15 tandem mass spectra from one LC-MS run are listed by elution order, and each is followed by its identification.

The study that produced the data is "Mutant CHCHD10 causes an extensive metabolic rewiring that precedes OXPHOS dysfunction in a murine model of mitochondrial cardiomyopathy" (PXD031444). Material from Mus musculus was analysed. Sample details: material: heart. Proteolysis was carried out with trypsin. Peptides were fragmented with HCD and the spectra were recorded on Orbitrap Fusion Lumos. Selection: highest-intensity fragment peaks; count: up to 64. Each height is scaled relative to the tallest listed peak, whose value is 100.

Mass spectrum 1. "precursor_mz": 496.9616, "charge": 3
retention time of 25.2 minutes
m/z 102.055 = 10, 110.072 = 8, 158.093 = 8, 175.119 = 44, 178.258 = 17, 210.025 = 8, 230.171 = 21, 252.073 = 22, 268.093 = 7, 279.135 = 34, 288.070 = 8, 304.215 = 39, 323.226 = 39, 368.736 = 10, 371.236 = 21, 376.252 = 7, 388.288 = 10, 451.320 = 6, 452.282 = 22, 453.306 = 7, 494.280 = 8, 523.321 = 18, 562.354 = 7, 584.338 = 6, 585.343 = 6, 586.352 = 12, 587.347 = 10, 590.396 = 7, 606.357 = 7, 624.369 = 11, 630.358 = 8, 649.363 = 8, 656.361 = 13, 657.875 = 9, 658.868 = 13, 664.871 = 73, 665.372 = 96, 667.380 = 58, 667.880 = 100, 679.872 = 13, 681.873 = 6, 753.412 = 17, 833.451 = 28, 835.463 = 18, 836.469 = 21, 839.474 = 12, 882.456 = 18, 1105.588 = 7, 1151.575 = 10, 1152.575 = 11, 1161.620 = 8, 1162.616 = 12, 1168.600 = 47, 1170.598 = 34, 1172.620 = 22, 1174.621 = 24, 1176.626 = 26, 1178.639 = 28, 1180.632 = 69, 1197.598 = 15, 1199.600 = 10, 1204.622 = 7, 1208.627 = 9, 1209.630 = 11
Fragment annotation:
- y1, 175.119
- y2^2, 304.215
- y3^2, 368.736
- b1, 452.282
- b2, 523.321
- b3, 624.369
- b4, 753.412
- b5, 882.456
- y1-17, 158.093
- y2-17, 590.396
- b3-18, 606.357
- b6-17^2, 649.363
- imm. E, 102.055
Peptide candidates:
1. [TMTpro]-FATEEK[TMTpro]R	confident

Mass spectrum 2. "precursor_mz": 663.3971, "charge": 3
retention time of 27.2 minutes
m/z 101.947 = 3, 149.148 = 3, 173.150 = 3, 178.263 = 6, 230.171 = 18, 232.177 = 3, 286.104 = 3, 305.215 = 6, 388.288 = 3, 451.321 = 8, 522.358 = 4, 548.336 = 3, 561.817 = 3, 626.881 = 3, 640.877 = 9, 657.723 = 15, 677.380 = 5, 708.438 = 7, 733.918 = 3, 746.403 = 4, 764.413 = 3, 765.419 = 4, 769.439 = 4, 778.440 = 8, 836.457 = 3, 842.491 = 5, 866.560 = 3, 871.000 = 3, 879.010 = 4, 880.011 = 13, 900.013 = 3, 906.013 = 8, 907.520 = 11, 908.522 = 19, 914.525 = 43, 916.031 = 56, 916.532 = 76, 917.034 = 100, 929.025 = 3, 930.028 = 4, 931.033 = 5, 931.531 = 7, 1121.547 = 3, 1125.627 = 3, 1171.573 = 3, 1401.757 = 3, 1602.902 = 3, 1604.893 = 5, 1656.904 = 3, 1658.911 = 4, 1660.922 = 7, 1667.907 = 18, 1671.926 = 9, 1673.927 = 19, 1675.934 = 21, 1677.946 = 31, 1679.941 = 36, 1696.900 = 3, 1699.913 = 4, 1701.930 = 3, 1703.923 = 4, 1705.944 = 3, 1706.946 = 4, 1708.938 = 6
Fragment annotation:
- y1, 451.321
- y2, 522.358
- y3, 708.438
- y6^2, 561.817
- b2, 866.560
- b5^2, 640.877
- b6^2, 733.918
- b7^2, 769.439
- prec-17^3, 657.723
- whole tag, 305.215
Peptide candidates:
1. [TMTpro]-K[TMTpro]EREEWAK[TMTpro]	probable

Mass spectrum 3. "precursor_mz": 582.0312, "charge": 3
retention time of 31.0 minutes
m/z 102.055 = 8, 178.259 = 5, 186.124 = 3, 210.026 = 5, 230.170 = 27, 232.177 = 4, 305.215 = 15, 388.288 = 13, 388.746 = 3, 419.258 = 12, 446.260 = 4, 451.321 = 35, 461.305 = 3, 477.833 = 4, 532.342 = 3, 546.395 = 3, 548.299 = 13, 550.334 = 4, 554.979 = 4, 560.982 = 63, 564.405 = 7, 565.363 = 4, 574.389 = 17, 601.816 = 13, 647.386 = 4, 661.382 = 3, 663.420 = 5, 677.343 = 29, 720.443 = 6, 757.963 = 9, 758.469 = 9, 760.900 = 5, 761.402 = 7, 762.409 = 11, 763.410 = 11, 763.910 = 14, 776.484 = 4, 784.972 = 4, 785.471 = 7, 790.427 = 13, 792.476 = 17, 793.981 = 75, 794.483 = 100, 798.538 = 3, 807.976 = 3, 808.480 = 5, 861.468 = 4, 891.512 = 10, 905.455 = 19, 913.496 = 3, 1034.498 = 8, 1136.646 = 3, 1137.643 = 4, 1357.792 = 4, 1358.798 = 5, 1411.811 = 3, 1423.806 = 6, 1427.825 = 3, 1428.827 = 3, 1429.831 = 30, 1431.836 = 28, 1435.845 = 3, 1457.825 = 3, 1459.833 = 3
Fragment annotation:
- y1, 451.321
- y3^2, 477.833
- y6^2, 663.420
- b1, 419.258
- b2, 532.342
- b3, 661.382
- b4, 790.427
- b5, 861.468
- b6^2, 647.386
- imm. E, 102.055
- whole tag, 305.215
Peptide candidates:
1. [TMTpro]-NLEEAK[TMTpro]K[TMTpro]	probable

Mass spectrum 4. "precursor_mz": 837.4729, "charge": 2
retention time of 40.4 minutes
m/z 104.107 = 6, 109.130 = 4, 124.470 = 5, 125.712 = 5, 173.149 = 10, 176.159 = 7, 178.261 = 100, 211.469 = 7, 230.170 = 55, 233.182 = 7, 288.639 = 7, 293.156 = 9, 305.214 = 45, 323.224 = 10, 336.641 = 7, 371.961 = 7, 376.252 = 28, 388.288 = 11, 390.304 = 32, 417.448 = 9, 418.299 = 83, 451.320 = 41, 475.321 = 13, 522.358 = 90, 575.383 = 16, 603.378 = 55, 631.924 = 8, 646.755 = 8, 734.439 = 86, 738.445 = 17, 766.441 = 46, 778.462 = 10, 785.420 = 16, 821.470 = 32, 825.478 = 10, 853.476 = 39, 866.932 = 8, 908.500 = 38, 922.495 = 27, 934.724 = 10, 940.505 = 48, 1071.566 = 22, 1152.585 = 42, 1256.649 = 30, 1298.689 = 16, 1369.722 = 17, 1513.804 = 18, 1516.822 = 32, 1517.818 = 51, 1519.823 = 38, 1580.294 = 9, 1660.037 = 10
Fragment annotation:
- y1, 451.320
- y2, 522.358
- y4, 734.439
- y5, 821.470
- y6, 908.500
- y7, 1071.566
- y9, 1256.649
- b1, 418.299
- b2, 475.321
- b3, 603.378
- b4, 766.441
- b5, 853.476
- b6, 940.505
- b8, 1152.585
- b6-18, 922.495
- a1, 390.304
- a3, 575.383
- a4, 738.445
- a5, 825.478
- whole tag, 305.214
Peptide candidates:
1. [TMTpro]-LGQYSSPDAK[TMTpro]	confident

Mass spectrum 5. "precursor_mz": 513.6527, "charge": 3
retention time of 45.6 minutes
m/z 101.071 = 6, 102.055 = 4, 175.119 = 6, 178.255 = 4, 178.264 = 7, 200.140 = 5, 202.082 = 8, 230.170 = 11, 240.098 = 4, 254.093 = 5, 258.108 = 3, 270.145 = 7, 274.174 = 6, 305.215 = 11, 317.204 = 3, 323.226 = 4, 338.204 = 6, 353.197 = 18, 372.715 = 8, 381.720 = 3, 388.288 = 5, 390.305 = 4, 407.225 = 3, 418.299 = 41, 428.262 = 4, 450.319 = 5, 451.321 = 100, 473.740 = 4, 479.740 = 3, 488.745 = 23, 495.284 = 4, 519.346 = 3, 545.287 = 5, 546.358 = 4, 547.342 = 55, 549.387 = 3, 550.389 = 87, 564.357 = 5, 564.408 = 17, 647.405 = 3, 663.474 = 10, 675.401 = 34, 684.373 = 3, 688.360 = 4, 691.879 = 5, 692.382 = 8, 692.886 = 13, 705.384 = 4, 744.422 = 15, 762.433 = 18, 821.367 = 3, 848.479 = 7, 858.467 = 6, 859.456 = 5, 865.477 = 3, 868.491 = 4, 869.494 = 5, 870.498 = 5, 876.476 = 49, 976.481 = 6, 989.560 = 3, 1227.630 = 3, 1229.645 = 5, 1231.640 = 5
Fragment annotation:
- y1, 451.321
- y2, 550.389
- y3, 663.474
- b1, 418.299
- b2, 547.342
- b3, 675.401
- b4, 762.433
- b5, 876.476
- b6, 989.560
- b4-18, 744.422
- b5-18, 858.467
- b5-17, 859.456
- a1, 390.305
- a2, 519.346
- a3, 647.405
- a5, 848.479
- internal-SN, 202.082
- internal-EQ-18, 240.098
- internal-EQ, 258.108
- imm. Q, 101.071
- imm. E, 102.055
- whole tag, 305.215
Peptide candidates:
1. [TMTpro]-LEQSNIVK[TMTpro]	confident

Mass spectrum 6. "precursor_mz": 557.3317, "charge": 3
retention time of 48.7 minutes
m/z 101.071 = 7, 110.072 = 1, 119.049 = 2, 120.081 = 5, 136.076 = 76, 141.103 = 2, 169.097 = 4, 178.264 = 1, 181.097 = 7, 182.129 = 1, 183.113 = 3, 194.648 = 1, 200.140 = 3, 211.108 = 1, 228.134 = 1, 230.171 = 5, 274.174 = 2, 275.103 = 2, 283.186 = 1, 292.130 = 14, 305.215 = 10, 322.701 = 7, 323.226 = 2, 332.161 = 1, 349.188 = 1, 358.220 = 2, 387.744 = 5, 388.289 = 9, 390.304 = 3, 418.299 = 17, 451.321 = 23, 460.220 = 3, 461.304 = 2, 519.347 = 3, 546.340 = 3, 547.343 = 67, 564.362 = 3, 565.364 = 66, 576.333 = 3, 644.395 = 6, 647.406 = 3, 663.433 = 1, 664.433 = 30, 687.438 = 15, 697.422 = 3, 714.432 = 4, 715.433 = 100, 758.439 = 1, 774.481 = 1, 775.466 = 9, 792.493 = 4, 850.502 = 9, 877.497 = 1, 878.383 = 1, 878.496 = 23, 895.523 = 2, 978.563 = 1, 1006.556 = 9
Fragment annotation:
- y1, 451.321
- y2, 565.364
- y2^2, 283.186
- y3, 664.433
- y4, 792.493
- b1, 418.299
- b2, 547.343
- b3, 644.395
- b4, 715.433
- b5, 878.496
- b6, 1006.556
- y3-17, 647.406
- y4-18, 774.481
- y4-17, 775.466
- b4-18, 697.422
- a1, 390.304
- a2, 519.347
- a4, 687.438
- a5, 850.502
- a6, 978.563
- internal-PA-28, 141.103
- internal-PA, 169.097
- internal-QV-28, 200.140
- internal-QV, 228.134
- internal-YQ, 292.130
- internal-PAY, 332.161
- internal-PAYQ, 460.220
- imm. Q, 101.071
- imm. Y, 136.076
- whole tag, 305.215
Peptide candidates:
1. [TMTpro]-LEPAYQVNK[TMTpro]	confident

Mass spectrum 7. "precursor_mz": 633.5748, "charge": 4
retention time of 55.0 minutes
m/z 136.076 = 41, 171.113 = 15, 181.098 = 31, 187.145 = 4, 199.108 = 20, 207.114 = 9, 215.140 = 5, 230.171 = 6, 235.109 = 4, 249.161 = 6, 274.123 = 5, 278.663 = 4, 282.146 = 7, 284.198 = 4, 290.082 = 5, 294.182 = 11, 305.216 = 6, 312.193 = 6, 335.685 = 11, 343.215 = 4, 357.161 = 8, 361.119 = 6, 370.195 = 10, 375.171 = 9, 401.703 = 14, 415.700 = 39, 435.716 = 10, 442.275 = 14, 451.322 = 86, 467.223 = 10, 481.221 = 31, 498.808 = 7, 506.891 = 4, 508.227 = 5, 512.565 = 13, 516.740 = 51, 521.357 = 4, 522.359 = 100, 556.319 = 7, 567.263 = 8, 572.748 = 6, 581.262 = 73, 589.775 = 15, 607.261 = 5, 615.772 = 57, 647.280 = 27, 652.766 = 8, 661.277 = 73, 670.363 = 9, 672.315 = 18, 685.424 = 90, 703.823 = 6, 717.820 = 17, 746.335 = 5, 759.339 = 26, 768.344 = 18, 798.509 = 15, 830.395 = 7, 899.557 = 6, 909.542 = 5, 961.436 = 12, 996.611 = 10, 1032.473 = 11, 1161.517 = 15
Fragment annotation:
- y1, 451.322
- y2, 522.359
- y3, 685.424
- y3^2, 343.215
- y4, 798.509
- y5, 899.557
- y6, 996.611
- y6^2, 498.808
- b1, 442.275
- b2, 556.319
- b2^2, 278.663
- b3, 670.363
- b3^2, 335.685
- b4, 830.395
- b4^2, 415.700
- b5, 961.436
- b5^2, 481.221
- b6, 1032.473
- b6^2, 516.740
- b7, 1161.517
- b7^2, 581.262
- b8^2, 661.277
- b9^2, 717.820
- b10^2, 768.344
- b6-17^2, 508.227
- b7-17^2, 572.748
- b8-17^2, 652.766
- b10-18^2, 759.339
- internal-TP-28, 171.113
- internal-TP-18, 181.098
- internal-LT-28, 187.145
- internal-TP, 199.108
- internal-YA-28, 207.114
- internal-LT, 215.140
- internal-YA, 235.109
- internal-C[Carbamidomethyl]L, 274.123
- internal-EC[Carbamidomethyl], 290.082
- internal-LTP-18, 294.182
- internal-LTP, 312.193
- internal-C[Carbamidomethyl]LT-18, 357.161
- internal-AEC[Carbamidomethyl], 361.119
- internal-C[Carbamidomethyl]LT, 375.171
- imm. Y, 136.076
- whole tag, 305.216
Peptide candidates:
1. [TMTpro]-HNNC[Carbamidomethyl]MAEC[Carbamidomethyl]LTPTIYAK[TMTpro]	confident

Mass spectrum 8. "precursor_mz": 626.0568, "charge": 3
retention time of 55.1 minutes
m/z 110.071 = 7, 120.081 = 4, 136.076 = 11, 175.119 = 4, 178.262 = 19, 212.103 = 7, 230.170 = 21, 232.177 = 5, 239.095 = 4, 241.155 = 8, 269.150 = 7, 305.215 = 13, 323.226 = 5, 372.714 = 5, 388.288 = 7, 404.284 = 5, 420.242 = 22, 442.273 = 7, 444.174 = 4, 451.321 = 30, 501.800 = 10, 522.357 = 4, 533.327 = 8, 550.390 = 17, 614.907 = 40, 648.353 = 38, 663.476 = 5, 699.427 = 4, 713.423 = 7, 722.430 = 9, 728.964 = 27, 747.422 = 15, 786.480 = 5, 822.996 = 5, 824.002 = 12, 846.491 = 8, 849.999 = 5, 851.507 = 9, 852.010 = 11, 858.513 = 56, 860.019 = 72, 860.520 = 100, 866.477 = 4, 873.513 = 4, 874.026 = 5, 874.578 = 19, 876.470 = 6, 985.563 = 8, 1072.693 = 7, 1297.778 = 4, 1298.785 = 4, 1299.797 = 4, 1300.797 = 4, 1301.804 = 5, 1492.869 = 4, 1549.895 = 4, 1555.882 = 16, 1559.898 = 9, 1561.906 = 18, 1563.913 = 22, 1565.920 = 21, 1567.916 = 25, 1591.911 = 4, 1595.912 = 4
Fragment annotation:
- y1, 451.321
- y2, 550.390
- y3, 663.476
- y5, 874.578
- y8^2, 614.907
- y10^2, 728.964
- b1, 420.242
- b2, 533.327
- b3, 648.353
- b4, 747.422
- b5, 846.491
- b6^2, 501.800
- b10^2, 713.423
- b6-17, 985.563
- whole tag, 305.215
Peptide candidates:
1. [TMTpro]-DIDVVRPNIVK[TMTpro]	confident

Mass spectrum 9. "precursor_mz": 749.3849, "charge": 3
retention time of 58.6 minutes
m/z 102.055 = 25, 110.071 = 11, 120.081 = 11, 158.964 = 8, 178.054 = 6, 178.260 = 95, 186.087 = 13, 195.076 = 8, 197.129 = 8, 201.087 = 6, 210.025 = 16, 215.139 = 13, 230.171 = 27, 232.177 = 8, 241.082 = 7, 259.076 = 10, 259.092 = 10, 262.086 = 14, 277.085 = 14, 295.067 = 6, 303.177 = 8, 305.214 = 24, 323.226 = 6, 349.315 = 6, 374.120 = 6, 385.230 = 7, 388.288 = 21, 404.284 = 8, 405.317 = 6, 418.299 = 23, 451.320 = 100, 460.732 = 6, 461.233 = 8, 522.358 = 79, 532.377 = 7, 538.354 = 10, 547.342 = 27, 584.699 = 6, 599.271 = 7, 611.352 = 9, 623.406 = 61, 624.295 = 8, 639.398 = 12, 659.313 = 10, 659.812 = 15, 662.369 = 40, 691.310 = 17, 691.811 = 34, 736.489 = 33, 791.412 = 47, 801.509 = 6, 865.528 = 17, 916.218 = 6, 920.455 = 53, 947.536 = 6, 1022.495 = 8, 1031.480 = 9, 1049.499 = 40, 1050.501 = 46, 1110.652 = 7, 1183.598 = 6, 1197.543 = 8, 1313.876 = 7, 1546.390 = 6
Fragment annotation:
- y1, 451.320
- y2, 522.358
- y3, 623.406
- y4, 736.489
- y5, 865.528
- b1, 418.299
- b2, 547.342
- b3, 662.369
- b4, 791.412
- b5, 920.455
- b6, 1049.499
- b6-18, 1031.480
- internal-NA, 186.087
- internal-LT-18, 197.129
- internal-AE, 201.087
- internal-LT, 215.139
- internal-EE-18, 241.082
- internal-EM[Oxidation]-18, 259.076
- internal-EE, 259.092
- internal-M[Oxidation]N, 262.086
- internal-EM[Oxidation], 277.085
- internal-EDE, 374.120
- imm. E, 102.055
- whole tag, 305.214
- b6 M+1, 1050.501
Peptide candidates:
1. [TMTpro]-LEDEEEM[Oxidation]NAELTAK[TMTpro]	confident

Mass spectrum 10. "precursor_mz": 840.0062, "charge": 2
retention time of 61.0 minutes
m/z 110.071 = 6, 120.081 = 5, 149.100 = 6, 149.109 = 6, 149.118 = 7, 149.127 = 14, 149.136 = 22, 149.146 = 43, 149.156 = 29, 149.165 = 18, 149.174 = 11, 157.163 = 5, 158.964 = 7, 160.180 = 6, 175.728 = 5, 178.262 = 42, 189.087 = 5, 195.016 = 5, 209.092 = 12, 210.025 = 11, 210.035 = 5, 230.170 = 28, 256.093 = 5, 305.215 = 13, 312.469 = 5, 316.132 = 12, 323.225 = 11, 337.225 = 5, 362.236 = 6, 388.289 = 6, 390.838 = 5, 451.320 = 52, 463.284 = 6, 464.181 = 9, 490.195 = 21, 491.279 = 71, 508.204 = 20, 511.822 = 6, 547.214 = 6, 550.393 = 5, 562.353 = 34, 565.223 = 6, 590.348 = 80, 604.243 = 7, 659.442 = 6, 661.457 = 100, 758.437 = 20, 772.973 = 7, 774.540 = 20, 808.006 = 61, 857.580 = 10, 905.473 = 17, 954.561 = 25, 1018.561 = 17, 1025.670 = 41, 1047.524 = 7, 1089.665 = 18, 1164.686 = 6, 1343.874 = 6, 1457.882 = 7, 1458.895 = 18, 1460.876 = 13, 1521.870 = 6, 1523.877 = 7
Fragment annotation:
- y1, 451.320
- y3, 661.457
- y4, 774.540
- y7, 1089.665
- b1, 362.236
- b2, 491.279
- b3, 590.348
- b5, 758.437
- b6, 905.473
- b7, 1018.561
- y5-64, 857.580
- y7-64, 1025.670
- b7-64, 954.561
- a2, 463.284
- a3, 562.353
- prec-64^2, 808.006
- internal-PAM[Oxidation], 316.132
- whole tag, 305.215
Peptide candidates:
1. [TMTpro]-GEVPAM[Oxidation]LPLK[TMTpro]	confident

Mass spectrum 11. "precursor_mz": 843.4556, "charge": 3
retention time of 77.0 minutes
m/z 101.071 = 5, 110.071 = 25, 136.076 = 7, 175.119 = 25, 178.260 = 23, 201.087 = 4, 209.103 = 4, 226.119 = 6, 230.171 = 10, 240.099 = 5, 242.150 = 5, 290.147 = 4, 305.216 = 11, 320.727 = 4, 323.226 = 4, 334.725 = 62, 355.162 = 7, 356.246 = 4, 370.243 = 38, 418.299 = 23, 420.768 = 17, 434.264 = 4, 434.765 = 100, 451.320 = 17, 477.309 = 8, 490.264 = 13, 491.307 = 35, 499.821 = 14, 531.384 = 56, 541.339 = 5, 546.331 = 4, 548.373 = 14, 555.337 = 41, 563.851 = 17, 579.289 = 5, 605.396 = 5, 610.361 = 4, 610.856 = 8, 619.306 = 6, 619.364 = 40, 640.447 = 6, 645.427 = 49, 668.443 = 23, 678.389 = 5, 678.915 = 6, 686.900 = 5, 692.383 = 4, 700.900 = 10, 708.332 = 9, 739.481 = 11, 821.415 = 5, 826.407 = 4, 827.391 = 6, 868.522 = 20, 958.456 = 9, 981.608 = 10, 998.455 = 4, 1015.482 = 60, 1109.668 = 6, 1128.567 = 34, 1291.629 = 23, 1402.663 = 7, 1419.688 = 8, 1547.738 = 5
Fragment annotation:
- y1, 175.119
- y2, 290.147
- y4, 490.264
- y5, 619.306
- y8, 958.456
- y9, 1015.482
- y10, 1128.567
- y11, 1291.629
- y12, 1419.688
- y13, 1547.738
- b1, 418.299
- b2, 531.384
- b3, 668.443
- b3^2, 334.725
- b4, 739.481
- b4^2, 370.243
- b5, 868.522
- b5^2, 434.765
- b6, 981.608
- b6^2, 491.307
- b7, 1109.668
- b7^2, 555.337
- b8^2, 619.364
- b9^2, 700.900
- y7-18, 826.407
- y7-17, 827.391
- y9-17, 998.455
- y12-17, 1402.663
- b7-18^2, 546.331
- b8-18^2, 610.361
- b8-17^2, 610.856
- b9-17^2, 692.383
- a3, 640.447
- internal-AE, 201.087
- internal-HA, 209.103
- internal-PQ, 226.119
- internal-LQ, 242.150
- internal-PQE, 355.162
- imm. Q, 101.071
- imm. H, 110.071
- imm. Y, 136.076
- whole tag, 305.216
Peptide candidates:
1. [TMTpro]-ILHAELQQYLGNPQESLDR	confident

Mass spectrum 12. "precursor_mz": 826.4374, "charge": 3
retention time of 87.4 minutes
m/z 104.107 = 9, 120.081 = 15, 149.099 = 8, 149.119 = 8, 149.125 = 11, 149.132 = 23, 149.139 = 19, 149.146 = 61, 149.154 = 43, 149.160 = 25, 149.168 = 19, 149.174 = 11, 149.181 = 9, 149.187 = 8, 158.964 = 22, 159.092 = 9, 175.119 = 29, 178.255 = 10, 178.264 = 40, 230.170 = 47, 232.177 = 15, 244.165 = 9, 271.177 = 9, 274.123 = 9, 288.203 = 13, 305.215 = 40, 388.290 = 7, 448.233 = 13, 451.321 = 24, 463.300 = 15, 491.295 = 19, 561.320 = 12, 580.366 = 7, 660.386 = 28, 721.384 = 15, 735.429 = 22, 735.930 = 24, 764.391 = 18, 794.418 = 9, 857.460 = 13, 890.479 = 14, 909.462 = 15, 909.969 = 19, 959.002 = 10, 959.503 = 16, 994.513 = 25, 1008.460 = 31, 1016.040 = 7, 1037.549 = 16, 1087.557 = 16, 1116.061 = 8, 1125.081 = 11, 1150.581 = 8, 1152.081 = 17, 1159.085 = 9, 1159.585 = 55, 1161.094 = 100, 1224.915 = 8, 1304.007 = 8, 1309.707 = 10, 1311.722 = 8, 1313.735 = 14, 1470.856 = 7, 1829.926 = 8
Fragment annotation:
- y1, 175.119
- y2, 288.203
- y3, 448.233
- y4, 561.320
- y5, 660.386
- y7, 890.479
- y8, 1037.549
- y9^2, 735.429
- y11^2, 857.460
- b1, 491.295
- b4, 764.391
- b6, 1008.460
- b8^2, 794.418
- b10^2, 909.462
- b11^2, 959.002
- y2-17, 271.177
- a1, 463.300
- imm. F, 120.081
- imm. W, 159.092
- whole tag, 305.215
- y9^2 M+1, 735.930
- b10^2 M+1, 909.969
- b11^2 M+1, 959.503
Peptide candidates:
1. [TMTpro]-WGTDEDK[TMTpro]FTEVLC[Carbamidomethyl]LR	confident

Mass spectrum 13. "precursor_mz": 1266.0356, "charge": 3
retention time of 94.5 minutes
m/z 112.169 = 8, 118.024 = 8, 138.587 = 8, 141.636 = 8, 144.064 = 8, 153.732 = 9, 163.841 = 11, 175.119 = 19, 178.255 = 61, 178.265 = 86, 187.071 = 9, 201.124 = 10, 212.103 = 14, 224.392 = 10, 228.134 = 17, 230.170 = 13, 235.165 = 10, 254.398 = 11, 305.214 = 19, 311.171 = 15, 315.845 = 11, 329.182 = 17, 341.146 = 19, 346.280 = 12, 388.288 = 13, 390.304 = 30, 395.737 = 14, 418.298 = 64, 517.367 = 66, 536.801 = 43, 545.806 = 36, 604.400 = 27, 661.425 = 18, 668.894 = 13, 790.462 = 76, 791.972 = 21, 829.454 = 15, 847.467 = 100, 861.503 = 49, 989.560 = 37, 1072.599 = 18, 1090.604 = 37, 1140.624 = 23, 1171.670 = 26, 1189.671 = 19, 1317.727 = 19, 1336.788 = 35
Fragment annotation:
- y1, 175.119
- y7, 847.467
- y9, 1336.788
- y9^2, 668.894
- y11^2, 791.972
- b1, 418.298
- b2, 517.367
- b3, 604.400
- b4, 661.425
- b5, 790.462
- b6, 861.503
- b7, 989.560
- b8, 1090.604
- b9, 1189.671
- b10, 1317.727
- y7-18, 829.454
- b8-18, 1072.599
- b9-18, 1171.670
- a1, 390.304
- internal-GE, 187.071
- internal-TV, 201.124
- internal-VQ, 228.134
- internal-QTV-18, 311.171
- internal-QTV, 329.182
- internal-PEN, 341.146
- whole tag, 305.214
Peptide candidates:
1. [TMTpro]-IVSGEAQTVQVTPENLQDFVGK[TMTpro]PVFTVER	confident

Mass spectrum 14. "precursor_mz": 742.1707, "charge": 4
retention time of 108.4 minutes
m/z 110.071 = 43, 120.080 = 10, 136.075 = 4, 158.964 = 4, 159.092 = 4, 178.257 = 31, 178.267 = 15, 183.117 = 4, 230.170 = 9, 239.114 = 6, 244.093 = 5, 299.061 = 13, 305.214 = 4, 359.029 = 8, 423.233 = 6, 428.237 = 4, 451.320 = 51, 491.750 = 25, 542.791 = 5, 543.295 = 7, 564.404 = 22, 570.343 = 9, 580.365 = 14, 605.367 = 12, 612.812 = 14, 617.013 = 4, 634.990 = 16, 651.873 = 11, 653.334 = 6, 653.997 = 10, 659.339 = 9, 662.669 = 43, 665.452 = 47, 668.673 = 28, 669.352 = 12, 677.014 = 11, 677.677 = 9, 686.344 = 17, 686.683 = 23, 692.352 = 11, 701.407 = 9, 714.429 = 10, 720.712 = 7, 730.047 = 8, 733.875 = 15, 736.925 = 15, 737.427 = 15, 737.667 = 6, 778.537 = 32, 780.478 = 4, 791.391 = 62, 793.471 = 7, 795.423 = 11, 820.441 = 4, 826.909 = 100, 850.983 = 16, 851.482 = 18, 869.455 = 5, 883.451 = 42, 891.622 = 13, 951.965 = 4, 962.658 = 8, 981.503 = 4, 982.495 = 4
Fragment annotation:
- y1, 451.320
- y2, 564.404
- y3, 665.452
- y4, 778.537
- y5, 891.622
- y6, 962.658
- b5, 982.495
- b5^2, 491.750
- b7^2, 612.812
- b8^2, 669.352
- b9^2, 733.875
- b10^2, 791.391
- b11^2, 826.909
- b12^2, 883.451
- b13^3, 634.990
- b14^3, 668.673
- b15^3, 692.352
- b16^3, 730.047
- prec-18^4, 737.667
- internal-HT, 239.114
- internal-NE, 244.093
- internal-AIHT, 423.233
- imm. H, 110.071
- imm. Y, 136.075
- whole tag, 305.214
Peptide candidates:
1. [TMTpro]-RYNEDLELEDAIHTAILTLK[TMTpro]	confident

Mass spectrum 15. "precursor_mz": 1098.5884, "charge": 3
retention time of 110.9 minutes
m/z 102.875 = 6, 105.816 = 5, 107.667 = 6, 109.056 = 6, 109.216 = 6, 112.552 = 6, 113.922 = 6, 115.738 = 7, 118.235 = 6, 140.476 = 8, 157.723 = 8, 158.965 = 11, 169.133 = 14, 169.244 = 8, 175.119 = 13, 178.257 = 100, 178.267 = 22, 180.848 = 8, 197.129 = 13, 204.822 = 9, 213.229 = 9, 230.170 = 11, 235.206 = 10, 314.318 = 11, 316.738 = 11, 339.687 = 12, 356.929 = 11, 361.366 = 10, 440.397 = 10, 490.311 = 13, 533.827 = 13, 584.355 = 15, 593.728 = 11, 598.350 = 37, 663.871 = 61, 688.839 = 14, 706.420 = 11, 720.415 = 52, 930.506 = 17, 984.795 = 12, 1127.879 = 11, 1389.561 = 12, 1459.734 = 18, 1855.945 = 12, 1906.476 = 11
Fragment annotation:
- y1, 175.119
- y7, 930.506
- y12, 1459.734
- b3^2, 490.311
- b4^2, 533.827
- b5^2, 598.350
- b6^2, 663.871
- b7^2, 720.415
Peptide candidates:
1. [TMTpro]-K[TMTpro]QNSEMIPVAQPSVMDDIEVWLR	probable